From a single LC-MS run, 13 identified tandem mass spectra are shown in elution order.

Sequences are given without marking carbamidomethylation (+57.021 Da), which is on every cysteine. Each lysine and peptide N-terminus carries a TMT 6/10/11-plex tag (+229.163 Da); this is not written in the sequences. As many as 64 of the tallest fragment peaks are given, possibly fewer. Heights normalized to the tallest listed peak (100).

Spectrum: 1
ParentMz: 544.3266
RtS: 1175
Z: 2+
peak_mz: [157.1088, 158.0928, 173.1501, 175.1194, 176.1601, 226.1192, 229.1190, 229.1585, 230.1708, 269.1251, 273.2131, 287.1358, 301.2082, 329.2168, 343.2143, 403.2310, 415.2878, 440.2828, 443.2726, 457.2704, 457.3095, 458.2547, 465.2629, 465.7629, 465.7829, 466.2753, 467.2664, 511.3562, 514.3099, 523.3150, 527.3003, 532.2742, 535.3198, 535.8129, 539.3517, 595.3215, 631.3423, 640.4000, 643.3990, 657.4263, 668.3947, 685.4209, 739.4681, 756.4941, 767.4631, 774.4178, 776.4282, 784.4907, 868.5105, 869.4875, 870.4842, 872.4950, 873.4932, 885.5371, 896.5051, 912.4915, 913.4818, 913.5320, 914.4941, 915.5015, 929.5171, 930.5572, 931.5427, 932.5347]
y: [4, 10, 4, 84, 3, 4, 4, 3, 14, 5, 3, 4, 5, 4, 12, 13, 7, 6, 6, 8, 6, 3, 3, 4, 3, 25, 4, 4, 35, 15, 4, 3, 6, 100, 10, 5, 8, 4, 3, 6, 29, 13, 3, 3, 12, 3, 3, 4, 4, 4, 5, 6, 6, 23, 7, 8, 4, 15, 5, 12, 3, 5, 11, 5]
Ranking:
#1 ARVEVER (very strong)
Molecular formula: C43[13C]4H83N14[15N]O14; Mass error: +3.5 ppm; Explained intensity: 64%; Bonds covered: 6 of 6; Source protein: Vimentin (Vim, P20152); Residues: 169-175; Order not fixed by the main ion series: none
Identified fragments: 175.12 y1; 403.23 y3; 532.27 y4; 631.34 y5; 301.21 b1; 457.31 b2; 685.42 b4; 343.21 b4^2+; 784.49 b5; 913.53 b6; 457.27 b6^2+; 157.11 y1-18; 158.09 y1-17; 287.14 y2-17; 440.28 b2-17; 539.35 b3-17; 668.39 b4-17; 767.46 b5-17; 896.51 b6-17; 273.21 a1; 657.43 a4; 756.49 a5; 885.54 a6; 535.32 precursor-18^2+; 535.81 precursor-17^2+; 229.12 internal VE; 230.17 cleaved tag

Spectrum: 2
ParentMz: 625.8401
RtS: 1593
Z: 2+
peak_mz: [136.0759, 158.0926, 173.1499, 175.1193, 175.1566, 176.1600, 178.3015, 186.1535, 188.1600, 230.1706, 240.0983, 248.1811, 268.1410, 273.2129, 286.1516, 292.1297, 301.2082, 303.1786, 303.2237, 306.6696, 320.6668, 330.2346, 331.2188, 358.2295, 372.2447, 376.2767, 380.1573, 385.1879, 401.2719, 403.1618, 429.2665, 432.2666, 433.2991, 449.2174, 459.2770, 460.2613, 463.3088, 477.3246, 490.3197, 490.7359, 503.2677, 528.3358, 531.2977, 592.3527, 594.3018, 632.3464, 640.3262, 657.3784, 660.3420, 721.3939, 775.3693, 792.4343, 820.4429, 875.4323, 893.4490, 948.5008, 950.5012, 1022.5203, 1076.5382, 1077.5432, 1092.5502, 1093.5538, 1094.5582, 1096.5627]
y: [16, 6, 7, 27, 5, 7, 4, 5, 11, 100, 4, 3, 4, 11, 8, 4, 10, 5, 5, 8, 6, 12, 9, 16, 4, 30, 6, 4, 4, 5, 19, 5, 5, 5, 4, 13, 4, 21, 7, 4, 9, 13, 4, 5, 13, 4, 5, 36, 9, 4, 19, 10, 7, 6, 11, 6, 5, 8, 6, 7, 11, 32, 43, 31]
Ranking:
#1 QAVEYQQR (very strong)
Molecular formula: C51[13C]4H88N15[15N]O17; Mass error: +3.1 ppm; Explained intensity: 41%; Bonds covered: 7 of 7; Source protein: Vacuolar protein sorting-associated protein 8 homolog (Vps8, Q0P5W1); Residues: 802-809; Order not fixed by the main ion series: none
Identified fragments: 175.12 y1; 303.18 y2; 594.30 y4; 893.45 y7; 358.23 b1; 429.27 b2; 528.34 b3; 657.38 b4; 820.44 b5; 948.50 b6; 158.09 y1-17; 286.15 y2-17; 875.43 y7-18; 330.23 a1; 401.27 a2; 136.08 imm Y; 230.17 cleaved tag
Likely also present: TEAEDTK [z=2] - 376.28 y1; 460.26 b2; 477.32 y2; 531.30 b3; 592.35 y3; 660.34 b4; 721.39 y4; 775.37 b5; 792.43 y5

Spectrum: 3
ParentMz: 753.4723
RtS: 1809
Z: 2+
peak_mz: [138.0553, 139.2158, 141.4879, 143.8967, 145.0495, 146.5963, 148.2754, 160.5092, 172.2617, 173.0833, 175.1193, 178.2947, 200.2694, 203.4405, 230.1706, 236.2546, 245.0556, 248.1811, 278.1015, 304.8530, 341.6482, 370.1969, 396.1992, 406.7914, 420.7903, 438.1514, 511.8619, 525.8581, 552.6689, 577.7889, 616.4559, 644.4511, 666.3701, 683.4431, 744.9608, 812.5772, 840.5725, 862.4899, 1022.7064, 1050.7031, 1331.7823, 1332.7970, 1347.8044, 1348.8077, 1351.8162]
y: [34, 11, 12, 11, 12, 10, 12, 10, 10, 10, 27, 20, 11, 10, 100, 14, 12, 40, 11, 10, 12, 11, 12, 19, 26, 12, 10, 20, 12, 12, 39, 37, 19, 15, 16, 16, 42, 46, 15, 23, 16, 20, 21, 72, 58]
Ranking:
#1 GKPVPIHGSR (strong)
Molecular formula: C62[13C]8H118N18[15N]2O16; Mass error: +3.8 ppm; Explained intensity: 39%; Bonds covered: 4 of 9; Source protein: 2',3'-cyclic-nucleotide 3'-phosphodiesterase (Cnp, P16330); Residues: 400-409; Order not fixed by the main ion series: G1-K2, P3-V4, P5-I6, H7-S9
Identified fragments: 175.12 y1; 666.37 y6; 862.49 y8; 644.45 b2; 840.57 b4; 1050.70 b6; 525.86 b6^2+; 616.46 a2; 812.58 a4; 744.96 precursor-17^2+; 230.17 cleaved tag

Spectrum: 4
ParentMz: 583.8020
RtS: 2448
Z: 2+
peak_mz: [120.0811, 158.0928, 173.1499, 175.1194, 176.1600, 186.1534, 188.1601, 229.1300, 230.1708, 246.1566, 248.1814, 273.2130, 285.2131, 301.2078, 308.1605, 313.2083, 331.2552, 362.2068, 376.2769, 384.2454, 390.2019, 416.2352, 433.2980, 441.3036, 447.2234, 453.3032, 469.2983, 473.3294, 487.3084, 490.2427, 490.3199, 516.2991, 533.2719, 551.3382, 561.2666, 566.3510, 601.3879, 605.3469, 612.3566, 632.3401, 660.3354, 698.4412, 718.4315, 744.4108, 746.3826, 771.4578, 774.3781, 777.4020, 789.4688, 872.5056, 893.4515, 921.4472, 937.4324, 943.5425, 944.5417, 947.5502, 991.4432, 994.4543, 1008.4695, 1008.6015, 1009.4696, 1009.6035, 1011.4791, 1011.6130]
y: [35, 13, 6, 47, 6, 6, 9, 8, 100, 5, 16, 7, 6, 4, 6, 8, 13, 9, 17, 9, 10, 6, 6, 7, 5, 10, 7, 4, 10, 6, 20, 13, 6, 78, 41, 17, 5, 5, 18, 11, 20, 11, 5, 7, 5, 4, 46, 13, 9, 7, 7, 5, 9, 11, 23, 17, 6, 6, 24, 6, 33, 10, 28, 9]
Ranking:
#1 CGNVNFAR (very strong)
Molecular formula: C46[13C]4H80N15[15N]O14S; Mass error: +2.5 ppm; Explained intensity: 42%; Bonds covered: 7 of 7; Source protein: Zinc finger Ran-binding domain-containing protein 2 (Zranb2, Q9R020); Residues: 20-27; Order not fixed by the main ion series: none
Identified fragments: 175.12 y1; 246.16 y2; 777.40 y7; 390.20 b1; 447.22 b2; 561.27 b3; 660.34 b4; 774.38 b5; 921.45 b6; 158.09 y1-17; 229.13 y2-17; 490.24 y4-17; 362.21 a1; 533.27 a3; 632.34 a4; 746.38 a5; 893.45 a6; 120.08 imm F; 230.17 cleaved tag

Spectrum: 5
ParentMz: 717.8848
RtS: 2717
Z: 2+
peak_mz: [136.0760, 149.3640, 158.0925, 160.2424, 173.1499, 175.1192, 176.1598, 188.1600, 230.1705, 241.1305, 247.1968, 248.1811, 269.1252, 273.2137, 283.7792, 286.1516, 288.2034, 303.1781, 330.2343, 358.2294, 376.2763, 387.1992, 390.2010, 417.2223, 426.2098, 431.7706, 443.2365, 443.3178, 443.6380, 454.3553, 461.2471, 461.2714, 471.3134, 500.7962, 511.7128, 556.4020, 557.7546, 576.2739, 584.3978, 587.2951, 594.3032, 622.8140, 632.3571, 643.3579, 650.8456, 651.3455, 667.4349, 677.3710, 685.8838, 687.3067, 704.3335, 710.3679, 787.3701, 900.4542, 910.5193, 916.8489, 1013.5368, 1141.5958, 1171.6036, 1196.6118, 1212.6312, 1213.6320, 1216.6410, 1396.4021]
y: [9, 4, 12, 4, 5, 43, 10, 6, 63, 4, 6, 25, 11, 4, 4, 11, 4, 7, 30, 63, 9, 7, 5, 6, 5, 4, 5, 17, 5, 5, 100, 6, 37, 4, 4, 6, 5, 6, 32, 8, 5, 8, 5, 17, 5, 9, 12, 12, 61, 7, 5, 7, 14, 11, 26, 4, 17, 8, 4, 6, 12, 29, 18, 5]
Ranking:
#1 QLLM[+15.9949]QDGTQR (very strong)
Molecular formula: C56[13C]4H104N17[15N]O20S; Mass error: +3.5 ppm; Explained intensity: 65%; Bonds covered: 8 of 9; Source protein: Mitochondrial glutamate carrier 2 (Slc25a18, Q9DB41); Residues: 96-105; Order not fixed by the main ion series: G7-T8
Identified fragments: 175.12 y1; 303.18 y2; 461.25 y4; 576.27 y5; 704.33 y6; 358.23 b1; 471.31 b2; 584.40 b3; 158.09 y1-17; 286.15 y2-17; 387.20 y3-17; 443.24 y4-18; 687.31 y6-17; 787.37 y7-64; 900.45 y8-64; 667.43 b4-64; 910.52 b6-64; 1013.54 b7-18; 330.23 a1; 443.32 a2; 556.40 a3; 685.88 precursor-64^2+; 230.17 cleaved tag

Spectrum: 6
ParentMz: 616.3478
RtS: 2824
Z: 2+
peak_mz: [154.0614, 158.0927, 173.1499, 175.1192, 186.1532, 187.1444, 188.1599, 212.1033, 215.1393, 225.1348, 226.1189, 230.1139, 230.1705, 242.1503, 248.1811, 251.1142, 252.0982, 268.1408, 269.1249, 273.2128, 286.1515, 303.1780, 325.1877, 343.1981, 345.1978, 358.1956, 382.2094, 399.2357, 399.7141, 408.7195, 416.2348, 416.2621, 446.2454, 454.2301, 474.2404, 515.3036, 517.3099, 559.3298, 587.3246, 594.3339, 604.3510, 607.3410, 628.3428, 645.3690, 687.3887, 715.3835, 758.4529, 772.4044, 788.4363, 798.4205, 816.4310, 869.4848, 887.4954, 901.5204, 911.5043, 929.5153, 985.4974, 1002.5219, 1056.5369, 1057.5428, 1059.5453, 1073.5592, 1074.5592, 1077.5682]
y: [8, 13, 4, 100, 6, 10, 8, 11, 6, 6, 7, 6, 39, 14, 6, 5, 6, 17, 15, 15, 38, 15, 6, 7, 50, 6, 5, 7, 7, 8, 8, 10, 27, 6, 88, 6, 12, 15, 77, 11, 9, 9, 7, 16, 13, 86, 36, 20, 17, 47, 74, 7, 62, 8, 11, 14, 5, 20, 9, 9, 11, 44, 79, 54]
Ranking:
#1 DEIQTIQR (very strong)
Molecular formula: C49[13C]4H91N14[15N]O18; Mass error: +3.2 ppm; Explained intensity: 70%; Bonds covered: 7 of 7; Source protein: Myosin-10 (Myh10, Q5SV64); Residues: 631-638; Order not fixed by the main ion series: none
Identified fragments: 175.12 y1; 303.18 y2; 416.26 y3; 517.31 y4; 645.37 y5; 758.45 y6; 887.50 y7; 345.20 b1; 474.24 b2; 587.32 b3; 715.38 b4; 816.43 b5; 929.52 b6; 158.09 y1-17; 286.15 y2-17; 399.24 y3-17; 628.34 y5-17; 869.48 y7-18; 798.42 b5-18; 911.50 b6-18; 446.25 a2; 559.33 a3; 687.39 a4; 788.44 a5; 901.52 a6; 607.34 precursor-18^2+; 187.14 internal TI-28; 212.10 internal QT-18; 215.14 internal TI; 230.11 internal QT; 242.15 internal IQ; 325.19 internal IQT-18; 343.20 internal IQT; 230.17 cleaved tag

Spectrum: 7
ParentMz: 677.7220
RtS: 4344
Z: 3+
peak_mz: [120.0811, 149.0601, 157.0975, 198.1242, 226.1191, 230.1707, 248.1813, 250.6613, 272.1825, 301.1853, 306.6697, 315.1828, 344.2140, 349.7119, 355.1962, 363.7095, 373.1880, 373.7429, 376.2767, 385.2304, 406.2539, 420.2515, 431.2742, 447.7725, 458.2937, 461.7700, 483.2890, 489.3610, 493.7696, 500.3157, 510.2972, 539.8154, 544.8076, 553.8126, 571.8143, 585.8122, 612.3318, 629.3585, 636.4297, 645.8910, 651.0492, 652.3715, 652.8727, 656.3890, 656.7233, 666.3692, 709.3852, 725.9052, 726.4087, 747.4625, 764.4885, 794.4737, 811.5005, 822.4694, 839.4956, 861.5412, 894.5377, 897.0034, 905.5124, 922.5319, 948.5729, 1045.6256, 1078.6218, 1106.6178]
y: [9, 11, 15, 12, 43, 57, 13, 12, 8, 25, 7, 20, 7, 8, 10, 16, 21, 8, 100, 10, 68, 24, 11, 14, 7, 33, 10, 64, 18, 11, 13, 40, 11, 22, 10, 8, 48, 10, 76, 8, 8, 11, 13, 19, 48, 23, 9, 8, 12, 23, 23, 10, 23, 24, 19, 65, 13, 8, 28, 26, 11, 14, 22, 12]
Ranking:
#1 NREPLM[+15.9949]PSPQFIK (very strong)
Molecular formula: C86[13C]8H153N21[15N]2O24S; Mass error: +2.6 ppm; Explained intensity: 63%; Bonds covered: 12 of 12; Order not fixed by the main ion series: none
Identified fragments: 376.28 y1; 489.36 y2; 636.43 y3; 764.49 y4; 861.54 y5; 431.27 y5^2+; 948.57 y6; 1045.63 y7; 344.21 b1; 500.32 b2; 250.66 b2^2+; 629.36 b3; 315.18 b3^2+; 726.41 b4; 363.71 b4^2+; 839.50 b5; 420.25 b5^2+; 493.77 b6^2+; 585.81 b8^2+; 747.46 y4-17; 483.29 b2-17; 612.33 b3-17; 306.67 b3-17^2+; 709.39 b4-17; 355.20 b4-17^2+; 822.47 b5-17; 922.53 b6-64; 1106.62 b8-64; 811.50 a5; 656.39 precursor-64^3+; 198.12 internal PQ-28; 226.12 internal PQ; 373.19 internal PQF; 120.08 imm F; 230.17 cleaved tag

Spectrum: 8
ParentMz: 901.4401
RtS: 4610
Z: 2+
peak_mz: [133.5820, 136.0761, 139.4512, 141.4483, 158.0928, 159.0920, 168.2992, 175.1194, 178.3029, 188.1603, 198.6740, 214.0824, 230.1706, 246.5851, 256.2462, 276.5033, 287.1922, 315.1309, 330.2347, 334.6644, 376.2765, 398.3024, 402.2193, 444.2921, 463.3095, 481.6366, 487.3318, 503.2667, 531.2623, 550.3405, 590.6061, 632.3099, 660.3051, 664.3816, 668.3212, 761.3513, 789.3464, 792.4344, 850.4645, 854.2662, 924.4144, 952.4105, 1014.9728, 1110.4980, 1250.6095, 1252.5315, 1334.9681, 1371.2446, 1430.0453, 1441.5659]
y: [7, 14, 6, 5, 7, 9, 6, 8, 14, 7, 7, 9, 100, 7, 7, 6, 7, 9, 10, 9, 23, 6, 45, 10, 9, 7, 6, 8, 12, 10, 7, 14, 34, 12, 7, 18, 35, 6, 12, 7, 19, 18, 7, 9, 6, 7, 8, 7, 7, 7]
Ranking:
#1 GDEEEYWNSSK (very strong)
Molecular formula: C73[13C]8H118N16[15N]2O28; Mass error: +4.7 ppm; Explained intensity: 63%; Bonds covered: 10 of 10; Source protein: Spermatogenesis-defective protein 39 homolog (Vipas39, Q8BGQ1); Residues: 6-16; Order not fixed by the main ion series: none
Identified fragments: 376.28 y1; 463.31 y2; 550.34 y3; 664.38 y4; 850.46 y5; 287.19 b1; 402.22 b2; 531.26 b3; 660.31 b4; 789.35 b5; 952.41 b6; 1252.53 b8; 503.27 a3; 632.31 a4; 761.35 a5; 924.41 a6; 136.08 imm Y; 159.09 imm W; 230.17 cleaved tag

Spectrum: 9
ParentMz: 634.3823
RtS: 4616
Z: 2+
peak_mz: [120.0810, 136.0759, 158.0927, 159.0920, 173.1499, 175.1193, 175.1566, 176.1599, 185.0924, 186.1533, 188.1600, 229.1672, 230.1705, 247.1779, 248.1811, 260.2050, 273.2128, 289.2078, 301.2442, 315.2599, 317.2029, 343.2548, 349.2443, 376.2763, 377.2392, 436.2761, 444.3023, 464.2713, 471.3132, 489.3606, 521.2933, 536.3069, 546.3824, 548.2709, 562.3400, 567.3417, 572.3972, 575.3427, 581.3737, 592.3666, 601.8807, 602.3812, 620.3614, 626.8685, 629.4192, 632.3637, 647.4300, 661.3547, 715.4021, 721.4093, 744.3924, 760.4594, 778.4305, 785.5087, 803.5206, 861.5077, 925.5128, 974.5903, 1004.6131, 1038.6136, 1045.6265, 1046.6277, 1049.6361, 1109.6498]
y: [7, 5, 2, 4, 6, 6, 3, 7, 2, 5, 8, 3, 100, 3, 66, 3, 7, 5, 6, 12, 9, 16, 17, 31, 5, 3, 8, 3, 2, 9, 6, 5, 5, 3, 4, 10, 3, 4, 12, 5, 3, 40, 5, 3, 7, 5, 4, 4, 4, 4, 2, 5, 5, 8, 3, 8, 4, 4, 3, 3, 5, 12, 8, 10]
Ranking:
#1 LTMGM[+15.9949]LK (very strong)
Molecular formula: C50[13C]8H104N10[15N]2O14S2; Mass error: +4.3 ppm; Explained intensity: 44%; Bonds covered: 6 of 6; Source protein: SRC kinase signaling inhibitor 1 (Srcin1, Q9QWI6); Residues: 286-292; Order not fixed by the main ion series: none
Identified fragments: 376.28 y1; 489.36 y2; 925.51 y6; 343.25 b1; 444.30 b2; 575.34 b3; 632.36 b4; 572.40 y3-64; 629.42 y4-64; 760.46 y5-64; 861.51 y6-64; 715.40 b5-64; 315.26 a1; 602.38 precursor-64^2+; 230.17 cleaved tag

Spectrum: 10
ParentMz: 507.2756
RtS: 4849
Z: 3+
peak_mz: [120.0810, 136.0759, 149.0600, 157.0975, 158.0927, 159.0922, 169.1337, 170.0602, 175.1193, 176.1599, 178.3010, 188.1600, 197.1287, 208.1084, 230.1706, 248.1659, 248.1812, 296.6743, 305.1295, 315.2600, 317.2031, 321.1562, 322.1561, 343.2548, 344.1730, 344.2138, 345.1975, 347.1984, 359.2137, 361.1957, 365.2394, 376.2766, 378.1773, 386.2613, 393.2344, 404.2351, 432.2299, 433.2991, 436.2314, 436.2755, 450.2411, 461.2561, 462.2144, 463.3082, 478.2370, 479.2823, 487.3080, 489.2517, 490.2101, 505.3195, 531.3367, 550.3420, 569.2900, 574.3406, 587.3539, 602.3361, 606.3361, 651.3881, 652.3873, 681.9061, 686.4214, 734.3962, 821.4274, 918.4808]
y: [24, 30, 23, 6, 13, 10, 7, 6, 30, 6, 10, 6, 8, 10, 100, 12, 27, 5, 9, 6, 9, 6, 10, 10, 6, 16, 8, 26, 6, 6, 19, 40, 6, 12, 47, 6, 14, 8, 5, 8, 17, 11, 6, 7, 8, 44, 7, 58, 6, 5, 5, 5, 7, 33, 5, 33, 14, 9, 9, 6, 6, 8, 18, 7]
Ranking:
#1 DSGLPSQGLNFR (very strong)
Molecular formula: C63[13C]4H107N18[15N]O21; Mass error: +3.7 ppm; Explained intensity: 41%; Bonds covered: 9 of 11; Source protein: Disks large homolog 1 (Dlg1, Q811D0); Residues: 597-608; Order not fixed by the main ion series: G8-L9, N10-F11
Identified fragments: 175.12 y1; 436.23 y3; 606.34 y5; 734.40 y6; 821.43 y7; 918.48 y8; 345.20 b1; 432.23 b2; 489.25 b3; 602.34 b4; 158.09 y1-17; 317.20 a1; 404.24 a2; 461.26 a3; 574.34 a4; 120.08 imm F; 230.17 cleaved tag

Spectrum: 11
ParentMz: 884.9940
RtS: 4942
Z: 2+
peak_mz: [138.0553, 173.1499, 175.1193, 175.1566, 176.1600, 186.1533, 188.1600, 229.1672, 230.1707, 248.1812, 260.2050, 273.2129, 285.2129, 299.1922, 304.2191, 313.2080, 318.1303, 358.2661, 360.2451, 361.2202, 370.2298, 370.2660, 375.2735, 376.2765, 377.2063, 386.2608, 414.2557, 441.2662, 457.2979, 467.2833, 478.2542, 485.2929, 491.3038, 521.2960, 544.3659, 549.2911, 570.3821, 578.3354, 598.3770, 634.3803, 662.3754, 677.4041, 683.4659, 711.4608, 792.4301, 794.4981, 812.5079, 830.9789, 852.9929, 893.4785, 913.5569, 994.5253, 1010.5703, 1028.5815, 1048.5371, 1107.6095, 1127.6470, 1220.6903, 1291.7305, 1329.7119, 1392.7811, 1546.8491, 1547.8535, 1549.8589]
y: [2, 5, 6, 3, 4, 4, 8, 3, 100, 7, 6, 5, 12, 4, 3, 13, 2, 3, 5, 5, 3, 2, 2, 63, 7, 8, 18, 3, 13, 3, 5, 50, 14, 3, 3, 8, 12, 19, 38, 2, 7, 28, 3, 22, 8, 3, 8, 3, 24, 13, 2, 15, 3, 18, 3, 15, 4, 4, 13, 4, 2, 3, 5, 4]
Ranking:
#1 M[+15.9949]TAILTTDVSDK (very strong)
Molecular formula: C70[13C]8H135N15[15N]2O26S; Mass error: +2.3 ppm; Explained intensity: 75%; Bonds covered: 11 of 11; Source protein: Ankyrin-2 (Ank2, Q8C8R3); Residues: 1484-1495; Order not fixed by the main ion series: none
Identified fragments: 376.28 y1; 491.30 y2; 578.34 y3; 677.40 y4; 792.43 y5; 893.48 y6; 994.53 y7; 1107.61 y8; 1220.69 y9; 1291.73 y10; 1392.78 y11; 377.21 b1; 478.25 b2; 549.29 b3; 662.38 b4; 358.27 y1-18; 414.26 b2-64; 485.29 b3-64; 598.38 b4-64; 711.46 b5-64; 812.51 b6-64; 913.56 b7-64; 1028.58 b8-64; 1127.65 b9-64; 1329.71 b11-64; 521.30 a3; 634.38 a4; 852.99 precursor-64^2+; 318.13 internal TTD; 230.17 cleaved tag

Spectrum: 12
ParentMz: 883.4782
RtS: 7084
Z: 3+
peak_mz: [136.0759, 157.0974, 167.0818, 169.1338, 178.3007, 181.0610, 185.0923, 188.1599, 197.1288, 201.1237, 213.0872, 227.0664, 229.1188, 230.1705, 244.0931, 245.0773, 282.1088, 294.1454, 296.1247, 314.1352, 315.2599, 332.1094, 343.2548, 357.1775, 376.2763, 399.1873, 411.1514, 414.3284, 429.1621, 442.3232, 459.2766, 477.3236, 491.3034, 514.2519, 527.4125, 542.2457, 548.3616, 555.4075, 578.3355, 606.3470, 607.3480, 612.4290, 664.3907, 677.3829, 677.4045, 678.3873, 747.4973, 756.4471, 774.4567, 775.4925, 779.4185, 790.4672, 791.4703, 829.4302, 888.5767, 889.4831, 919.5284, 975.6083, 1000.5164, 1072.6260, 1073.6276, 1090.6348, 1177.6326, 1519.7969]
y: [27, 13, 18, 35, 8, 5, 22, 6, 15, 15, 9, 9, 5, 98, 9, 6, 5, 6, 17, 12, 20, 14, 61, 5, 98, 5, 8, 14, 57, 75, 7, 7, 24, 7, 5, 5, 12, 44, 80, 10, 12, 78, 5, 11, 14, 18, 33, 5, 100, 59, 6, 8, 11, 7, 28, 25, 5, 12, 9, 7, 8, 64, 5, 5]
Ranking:
#1 LVLGYLSDPSEDLQDPVSDK (very strong)
Molecular formula: C112[13C]8H192N24[15N]2O40; Mass error: +4.9 ppm; Explained intensity: 88%; Bonds covered: 14 of 19; Source protein: Phospholipase D1 (Pld1, Q9Z280); Residues: 962-981; Order not fixed by the main ion series: P9-Q14
Identified fragments: 376.28 y1; 491.30 y2; 578.34 y3; 677.40 y4; 774.46 y5; 889.48 y6; 343.25 b1; 442.32 b2; 555.41 b3; 612.43 b4; 775.49 b5; 888.58 b6; 975.61 b7; 1090.63 b8; 756.45 y5-18; 1000.52 y7-17; 1072.63 b8-18; 315.26 a1; 414.33 a2; 527.41 a3; 747.50 a5; 157.10 internal PS-28; 167.08 internal PS-18; 169.13 internal PV-28; 185.09 internal PS; 197.13 internal PV; 201.12 internal LS; 213.09 internal DP; 227.07 internal ED-18; 229.12 internal DL; 244.09 internal QD; 245.08 internal ED; 296.12 internal PSE-18; 314.14 internal PSE; 332.11 internal SED; 357.18 internal DLQ; 399.19 internal DPVS; 429.16 internal DPSE; 542.25 internal PSEDL; 136.08 imm Y; 230.17 cleaved tag; 1073.63 b8-18 isotope
Likely also present: ASAFALQEQPVVNAVIDDATK [z=3] - 459.28 b3; 477.32 y2; 548.36 y3; 606.35 b4; 677.38 b5; 790.47 b6

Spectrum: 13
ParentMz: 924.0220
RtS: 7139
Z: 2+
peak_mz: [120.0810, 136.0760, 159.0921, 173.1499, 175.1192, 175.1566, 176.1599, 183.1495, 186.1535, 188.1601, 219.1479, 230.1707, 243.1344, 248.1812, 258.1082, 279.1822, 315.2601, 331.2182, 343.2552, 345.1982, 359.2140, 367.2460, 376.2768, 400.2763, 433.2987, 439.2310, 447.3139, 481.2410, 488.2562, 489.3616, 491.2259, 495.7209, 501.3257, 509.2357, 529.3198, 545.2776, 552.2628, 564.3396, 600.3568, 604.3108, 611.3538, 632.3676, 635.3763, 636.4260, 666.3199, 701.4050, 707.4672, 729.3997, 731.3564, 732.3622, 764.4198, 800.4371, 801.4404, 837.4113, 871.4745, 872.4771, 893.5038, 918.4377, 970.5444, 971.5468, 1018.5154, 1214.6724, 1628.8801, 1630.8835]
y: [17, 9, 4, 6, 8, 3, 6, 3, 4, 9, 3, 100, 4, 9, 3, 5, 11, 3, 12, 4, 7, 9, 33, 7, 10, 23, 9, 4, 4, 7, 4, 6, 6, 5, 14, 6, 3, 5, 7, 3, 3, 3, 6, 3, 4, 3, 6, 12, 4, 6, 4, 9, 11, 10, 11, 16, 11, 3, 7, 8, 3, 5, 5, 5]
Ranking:
#1 IGEAEAAVIEAMGK (very strong)
Molecular formula: C75[13C]8H141N17[15N]2O25S; Mass error: +1.0 ppm; Explained intensity: 47%; Bonds covered: 13 of 13; Source protein: Flotillin-2 (Flot2, Q60634); Residues: 322-335; Order not fixed by the main ion series: none
Identified fragments: 376.28 y1; 433.30 y2; 564.34 y3; 635.38 y4; 764.42 y5; 343.26 b1; 400.28 b2; 529.32 b3; 600.36 b4; 729.40 b5; 800.44 b6; 871.47 b7; 970.54 b8; 315.26 a1; 501.33 a3; 701.41 a5; 258.11 internal GEA; 230.17 cleaved tag

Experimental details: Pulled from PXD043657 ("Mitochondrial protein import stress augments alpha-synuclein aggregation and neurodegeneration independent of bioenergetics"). In terms of species, the sample is from Mus musculus. The sample: material: spinal cord, Triton X-100 insoluble fraction; extract: 0.5% Triton X-100 insoluble fraction. The digestion used trypsin. Acquisition was done on Orbitrap Fusion Lumos.